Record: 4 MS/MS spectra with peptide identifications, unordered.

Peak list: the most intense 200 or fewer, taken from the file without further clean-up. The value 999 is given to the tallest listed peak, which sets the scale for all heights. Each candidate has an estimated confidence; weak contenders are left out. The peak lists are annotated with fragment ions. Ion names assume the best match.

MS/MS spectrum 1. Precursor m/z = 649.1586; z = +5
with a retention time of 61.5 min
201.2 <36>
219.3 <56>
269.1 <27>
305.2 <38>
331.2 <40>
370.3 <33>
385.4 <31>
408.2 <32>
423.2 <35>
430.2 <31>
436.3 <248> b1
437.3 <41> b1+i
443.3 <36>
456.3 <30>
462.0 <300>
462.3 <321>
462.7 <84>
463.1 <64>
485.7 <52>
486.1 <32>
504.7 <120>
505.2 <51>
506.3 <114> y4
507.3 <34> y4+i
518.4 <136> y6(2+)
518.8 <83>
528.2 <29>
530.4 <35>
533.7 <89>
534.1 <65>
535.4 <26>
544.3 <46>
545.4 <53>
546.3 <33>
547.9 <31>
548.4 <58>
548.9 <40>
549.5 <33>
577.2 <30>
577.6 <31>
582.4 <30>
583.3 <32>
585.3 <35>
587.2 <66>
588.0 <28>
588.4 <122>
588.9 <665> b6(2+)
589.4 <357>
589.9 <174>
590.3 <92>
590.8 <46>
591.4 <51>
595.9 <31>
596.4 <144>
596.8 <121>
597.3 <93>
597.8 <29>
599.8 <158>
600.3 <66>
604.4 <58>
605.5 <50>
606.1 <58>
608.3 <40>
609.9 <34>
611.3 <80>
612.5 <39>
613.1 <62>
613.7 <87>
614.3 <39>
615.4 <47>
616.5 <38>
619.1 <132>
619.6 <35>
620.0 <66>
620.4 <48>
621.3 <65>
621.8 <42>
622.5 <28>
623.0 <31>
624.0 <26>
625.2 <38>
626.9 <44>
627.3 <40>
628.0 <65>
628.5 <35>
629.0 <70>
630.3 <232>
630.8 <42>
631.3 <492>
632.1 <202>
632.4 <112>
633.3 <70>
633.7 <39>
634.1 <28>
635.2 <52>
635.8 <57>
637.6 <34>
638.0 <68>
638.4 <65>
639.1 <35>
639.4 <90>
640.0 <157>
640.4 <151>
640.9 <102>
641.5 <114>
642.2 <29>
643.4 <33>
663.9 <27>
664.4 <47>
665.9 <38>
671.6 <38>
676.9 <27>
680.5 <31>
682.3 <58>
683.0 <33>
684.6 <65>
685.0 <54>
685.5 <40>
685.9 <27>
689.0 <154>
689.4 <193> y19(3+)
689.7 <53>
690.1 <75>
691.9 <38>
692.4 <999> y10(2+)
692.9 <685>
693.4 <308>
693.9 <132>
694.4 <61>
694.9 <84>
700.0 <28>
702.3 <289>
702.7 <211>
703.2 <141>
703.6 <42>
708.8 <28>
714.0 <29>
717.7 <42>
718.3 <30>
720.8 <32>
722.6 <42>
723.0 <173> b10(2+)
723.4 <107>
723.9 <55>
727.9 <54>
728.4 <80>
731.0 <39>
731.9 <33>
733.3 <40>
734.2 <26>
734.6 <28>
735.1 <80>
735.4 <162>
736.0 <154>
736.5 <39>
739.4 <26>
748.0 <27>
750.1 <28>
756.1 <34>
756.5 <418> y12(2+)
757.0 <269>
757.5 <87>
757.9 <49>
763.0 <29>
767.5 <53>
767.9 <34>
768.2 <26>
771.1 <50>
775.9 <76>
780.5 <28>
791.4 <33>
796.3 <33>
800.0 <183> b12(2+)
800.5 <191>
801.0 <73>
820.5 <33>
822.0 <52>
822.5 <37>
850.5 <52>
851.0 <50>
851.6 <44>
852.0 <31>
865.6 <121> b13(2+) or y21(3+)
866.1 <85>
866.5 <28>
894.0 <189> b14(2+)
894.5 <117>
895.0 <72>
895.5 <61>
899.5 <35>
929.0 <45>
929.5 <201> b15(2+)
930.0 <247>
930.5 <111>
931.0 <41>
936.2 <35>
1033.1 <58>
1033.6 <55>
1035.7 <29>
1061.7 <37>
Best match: [+304.2054]-MPGGPK[+304.2054]PGGGPGMGAPGGHPK[+304.2054]PPHR with an M+1 precursor
Posterior probability: 0.99

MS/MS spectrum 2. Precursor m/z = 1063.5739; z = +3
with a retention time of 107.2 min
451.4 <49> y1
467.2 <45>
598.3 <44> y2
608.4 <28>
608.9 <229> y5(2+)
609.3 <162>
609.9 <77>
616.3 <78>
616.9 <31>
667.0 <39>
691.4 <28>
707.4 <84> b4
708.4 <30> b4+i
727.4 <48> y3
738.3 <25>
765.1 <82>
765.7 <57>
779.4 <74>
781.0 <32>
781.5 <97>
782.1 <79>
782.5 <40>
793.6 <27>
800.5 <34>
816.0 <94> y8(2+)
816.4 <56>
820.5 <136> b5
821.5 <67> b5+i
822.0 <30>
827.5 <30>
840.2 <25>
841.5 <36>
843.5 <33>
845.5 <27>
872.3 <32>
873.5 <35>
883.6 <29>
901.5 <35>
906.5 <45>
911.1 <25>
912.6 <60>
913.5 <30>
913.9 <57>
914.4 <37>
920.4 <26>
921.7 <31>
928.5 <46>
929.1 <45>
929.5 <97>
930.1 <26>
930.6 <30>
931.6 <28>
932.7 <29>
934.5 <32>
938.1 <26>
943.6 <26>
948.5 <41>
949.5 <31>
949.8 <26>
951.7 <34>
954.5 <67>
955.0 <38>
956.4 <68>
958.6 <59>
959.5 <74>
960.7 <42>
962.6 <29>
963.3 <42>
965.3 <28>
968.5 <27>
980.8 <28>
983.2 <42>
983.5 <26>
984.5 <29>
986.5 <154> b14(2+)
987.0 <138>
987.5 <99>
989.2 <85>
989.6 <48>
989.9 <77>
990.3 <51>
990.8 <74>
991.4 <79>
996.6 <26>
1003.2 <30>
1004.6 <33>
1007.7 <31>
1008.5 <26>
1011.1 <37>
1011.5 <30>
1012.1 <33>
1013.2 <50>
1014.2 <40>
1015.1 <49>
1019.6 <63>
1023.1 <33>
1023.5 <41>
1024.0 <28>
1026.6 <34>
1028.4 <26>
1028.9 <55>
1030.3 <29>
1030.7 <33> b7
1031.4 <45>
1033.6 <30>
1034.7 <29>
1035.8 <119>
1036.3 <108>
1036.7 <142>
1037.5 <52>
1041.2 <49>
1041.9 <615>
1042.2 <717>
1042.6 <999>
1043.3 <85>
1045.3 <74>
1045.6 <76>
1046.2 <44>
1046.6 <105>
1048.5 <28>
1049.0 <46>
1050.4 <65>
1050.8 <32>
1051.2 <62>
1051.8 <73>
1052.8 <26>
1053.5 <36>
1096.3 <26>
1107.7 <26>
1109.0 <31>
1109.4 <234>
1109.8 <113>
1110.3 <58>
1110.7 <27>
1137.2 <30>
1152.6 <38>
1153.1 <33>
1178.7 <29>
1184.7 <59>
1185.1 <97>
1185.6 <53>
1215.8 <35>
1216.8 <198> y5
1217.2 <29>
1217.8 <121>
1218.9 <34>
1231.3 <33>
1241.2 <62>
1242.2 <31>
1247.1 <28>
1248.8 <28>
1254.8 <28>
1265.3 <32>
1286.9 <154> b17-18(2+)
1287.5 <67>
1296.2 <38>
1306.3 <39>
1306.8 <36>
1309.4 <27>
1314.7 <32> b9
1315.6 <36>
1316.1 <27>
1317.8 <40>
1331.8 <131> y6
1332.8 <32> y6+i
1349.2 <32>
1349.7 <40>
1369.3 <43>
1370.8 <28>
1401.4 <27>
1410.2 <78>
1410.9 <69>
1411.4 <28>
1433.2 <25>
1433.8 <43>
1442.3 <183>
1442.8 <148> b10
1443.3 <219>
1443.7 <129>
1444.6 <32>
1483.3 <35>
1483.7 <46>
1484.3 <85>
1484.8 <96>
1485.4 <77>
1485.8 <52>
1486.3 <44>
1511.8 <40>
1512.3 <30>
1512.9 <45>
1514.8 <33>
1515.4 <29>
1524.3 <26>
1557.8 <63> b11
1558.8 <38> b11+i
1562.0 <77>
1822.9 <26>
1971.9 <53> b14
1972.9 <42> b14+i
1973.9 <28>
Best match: [+304.2054]-SVSELPIM[+15.9949]HQDWLN[+0.9840]GK[+304.2054]EFK[+304.2054] with an M+1 precursor
Posterior probability: 0.90

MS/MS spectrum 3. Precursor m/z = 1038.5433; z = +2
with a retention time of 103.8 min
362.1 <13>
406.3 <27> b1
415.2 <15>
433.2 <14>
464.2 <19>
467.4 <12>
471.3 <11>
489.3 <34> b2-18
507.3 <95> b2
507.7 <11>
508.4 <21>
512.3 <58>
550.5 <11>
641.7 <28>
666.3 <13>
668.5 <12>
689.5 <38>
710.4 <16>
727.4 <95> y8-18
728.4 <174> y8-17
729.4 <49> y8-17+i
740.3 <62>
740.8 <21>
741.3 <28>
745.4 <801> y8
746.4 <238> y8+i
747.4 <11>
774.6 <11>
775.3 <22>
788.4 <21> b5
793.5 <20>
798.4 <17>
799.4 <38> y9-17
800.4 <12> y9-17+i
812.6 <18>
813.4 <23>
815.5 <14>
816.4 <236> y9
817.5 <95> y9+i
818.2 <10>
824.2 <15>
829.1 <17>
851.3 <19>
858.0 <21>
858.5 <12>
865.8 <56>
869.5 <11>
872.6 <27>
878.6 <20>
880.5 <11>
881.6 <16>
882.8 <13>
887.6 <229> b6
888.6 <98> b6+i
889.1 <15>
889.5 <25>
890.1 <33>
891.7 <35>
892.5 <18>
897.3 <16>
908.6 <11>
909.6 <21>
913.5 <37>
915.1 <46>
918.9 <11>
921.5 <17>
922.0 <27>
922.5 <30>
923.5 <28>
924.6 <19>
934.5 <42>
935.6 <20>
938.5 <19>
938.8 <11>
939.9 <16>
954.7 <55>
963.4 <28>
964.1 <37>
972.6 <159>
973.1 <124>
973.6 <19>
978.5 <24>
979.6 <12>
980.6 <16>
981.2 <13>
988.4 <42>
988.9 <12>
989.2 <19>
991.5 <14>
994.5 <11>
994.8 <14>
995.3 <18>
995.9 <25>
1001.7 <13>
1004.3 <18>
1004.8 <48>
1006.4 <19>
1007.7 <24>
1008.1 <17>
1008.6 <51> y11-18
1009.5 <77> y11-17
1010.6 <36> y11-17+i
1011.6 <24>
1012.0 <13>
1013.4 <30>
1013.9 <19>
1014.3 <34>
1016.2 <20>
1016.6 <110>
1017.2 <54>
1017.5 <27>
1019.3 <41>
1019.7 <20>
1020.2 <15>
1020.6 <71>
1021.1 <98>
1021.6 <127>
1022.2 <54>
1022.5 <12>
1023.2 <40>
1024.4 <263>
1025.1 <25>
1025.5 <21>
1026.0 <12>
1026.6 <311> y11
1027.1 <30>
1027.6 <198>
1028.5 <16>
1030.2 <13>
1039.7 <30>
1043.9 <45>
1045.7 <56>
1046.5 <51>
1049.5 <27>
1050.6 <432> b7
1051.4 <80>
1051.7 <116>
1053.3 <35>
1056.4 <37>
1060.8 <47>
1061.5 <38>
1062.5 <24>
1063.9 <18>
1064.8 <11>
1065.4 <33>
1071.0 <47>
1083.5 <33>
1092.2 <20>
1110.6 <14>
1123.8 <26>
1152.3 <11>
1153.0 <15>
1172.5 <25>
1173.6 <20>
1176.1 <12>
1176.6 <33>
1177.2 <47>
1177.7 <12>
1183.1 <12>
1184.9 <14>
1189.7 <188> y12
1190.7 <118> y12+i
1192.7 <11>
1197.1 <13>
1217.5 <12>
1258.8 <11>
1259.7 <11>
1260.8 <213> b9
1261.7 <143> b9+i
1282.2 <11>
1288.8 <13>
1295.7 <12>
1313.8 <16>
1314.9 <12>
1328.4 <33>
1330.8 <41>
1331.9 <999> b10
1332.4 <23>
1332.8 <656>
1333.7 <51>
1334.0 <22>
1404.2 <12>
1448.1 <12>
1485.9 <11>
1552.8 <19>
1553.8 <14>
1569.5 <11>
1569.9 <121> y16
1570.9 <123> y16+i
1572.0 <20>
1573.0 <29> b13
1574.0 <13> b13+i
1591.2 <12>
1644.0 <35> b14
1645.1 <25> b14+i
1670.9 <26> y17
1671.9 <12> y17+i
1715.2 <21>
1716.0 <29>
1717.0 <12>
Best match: [+304.2054]-TTPPSVYPLAPGSAAQTN
Posterior probability: 0.90

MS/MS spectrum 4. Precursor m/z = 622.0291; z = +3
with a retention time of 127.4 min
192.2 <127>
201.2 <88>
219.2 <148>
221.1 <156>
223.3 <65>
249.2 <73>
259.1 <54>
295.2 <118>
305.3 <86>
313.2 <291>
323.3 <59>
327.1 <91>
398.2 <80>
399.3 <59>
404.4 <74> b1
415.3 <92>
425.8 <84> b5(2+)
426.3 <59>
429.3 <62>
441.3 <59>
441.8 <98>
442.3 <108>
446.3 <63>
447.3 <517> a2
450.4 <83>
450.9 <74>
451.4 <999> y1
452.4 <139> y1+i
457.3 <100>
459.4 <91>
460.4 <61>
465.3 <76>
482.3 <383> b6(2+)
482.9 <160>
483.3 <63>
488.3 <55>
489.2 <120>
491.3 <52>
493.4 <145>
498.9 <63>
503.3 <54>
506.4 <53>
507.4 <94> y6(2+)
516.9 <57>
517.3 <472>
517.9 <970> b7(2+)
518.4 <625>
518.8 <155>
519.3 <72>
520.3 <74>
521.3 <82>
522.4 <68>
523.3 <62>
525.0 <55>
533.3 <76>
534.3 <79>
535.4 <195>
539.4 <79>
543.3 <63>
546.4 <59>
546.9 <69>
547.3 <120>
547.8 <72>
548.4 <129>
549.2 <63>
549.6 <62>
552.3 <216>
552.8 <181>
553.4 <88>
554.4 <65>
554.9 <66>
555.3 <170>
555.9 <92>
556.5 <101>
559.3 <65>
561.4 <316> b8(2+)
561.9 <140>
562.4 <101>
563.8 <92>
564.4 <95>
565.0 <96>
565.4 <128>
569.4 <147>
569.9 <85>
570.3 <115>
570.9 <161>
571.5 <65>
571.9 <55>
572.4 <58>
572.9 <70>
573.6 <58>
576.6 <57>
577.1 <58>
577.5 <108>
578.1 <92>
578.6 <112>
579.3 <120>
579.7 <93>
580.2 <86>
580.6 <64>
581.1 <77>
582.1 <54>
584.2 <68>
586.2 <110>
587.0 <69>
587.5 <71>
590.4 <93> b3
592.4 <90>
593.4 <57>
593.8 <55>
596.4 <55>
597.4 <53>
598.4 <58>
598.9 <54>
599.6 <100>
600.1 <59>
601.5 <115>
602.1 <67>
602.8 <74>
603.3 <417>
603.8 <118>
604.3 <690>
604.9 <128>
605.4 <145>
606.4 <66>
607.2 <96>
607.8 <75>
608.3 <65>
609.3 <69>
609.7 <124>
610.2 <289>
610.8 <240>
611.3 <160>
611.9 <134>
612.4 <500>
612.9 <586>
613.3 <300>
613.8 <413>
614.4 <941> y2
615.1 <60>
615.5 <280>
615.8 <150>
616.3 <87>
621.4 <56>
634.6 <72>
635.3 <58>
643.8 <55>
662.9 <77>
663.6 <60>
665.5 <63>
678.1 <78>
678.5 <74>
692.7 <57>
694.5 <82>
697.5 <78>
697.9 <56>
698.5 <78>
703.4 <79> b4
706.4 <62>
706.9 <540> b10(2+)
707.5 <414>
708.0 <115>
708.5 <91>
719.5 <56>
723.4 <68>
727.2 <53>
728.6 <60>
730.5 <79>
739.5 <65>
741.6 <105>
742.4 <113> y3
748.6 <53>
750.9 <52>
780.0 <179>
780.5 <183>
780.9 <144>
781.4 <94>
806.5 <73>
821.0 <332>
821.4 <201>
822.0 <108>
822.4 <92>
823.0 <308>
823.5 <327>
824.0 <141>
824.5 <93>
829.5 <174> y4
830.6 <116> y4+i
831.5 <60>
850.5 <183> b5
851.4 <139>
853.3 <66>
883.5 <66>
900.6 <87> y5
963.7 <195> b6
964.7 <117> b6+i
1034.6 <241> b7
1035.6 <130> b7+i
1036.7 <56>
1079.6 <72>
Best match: [+304.2054]-VADIFLASQYK[+304.2054] with an M+1 precursor
Posterior probability: 0.99

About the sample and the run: The sample comes from Rattus norvegicus. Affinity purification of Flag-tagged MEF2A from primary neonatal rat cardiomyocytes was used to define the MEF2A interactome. Proteolysis was carried out with trypsin. Mass spectrometer Orbitrap Fusion, fragmentation CID. MS2 resolution: low (0.5 m/z tolerance).